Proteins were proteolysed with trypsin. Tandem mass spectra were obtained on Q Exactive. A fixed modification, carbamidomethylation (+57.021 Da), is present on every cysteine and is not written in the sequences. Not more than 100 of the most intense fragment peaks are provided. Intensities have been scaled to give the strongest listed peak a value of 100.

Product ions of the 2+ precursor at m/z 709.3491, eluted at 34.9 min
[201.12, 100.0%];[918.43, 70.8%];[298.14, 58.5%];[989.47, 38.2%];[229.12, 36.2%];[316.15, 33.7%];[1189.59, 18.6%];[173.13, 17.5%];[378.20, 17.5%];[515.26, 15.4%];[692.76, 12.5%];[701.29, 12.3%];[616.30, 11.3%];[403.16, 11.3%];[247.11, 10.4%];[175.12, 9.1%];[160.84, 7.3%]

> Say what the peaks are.
m/z 201.12: a2
m/z 918.43: y9
m/z 298.14: b3-H2O
m/z 989.47: y10
m/z 229.12: b2
m/z 316.15: b3
m/z 1189.59: y12
m/z 378.20: y4
m/z 515.26: y5
m/z 616.30: y6

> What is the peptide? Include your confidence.
DLSLASNTTHSSGK
Assignment confidence: 99%

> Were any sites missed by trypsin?
No, none.

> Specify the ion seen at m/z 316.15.
Ion: b3. m/z: 316.15. Corresponds to the first 3 residues (DLS), charge 1+.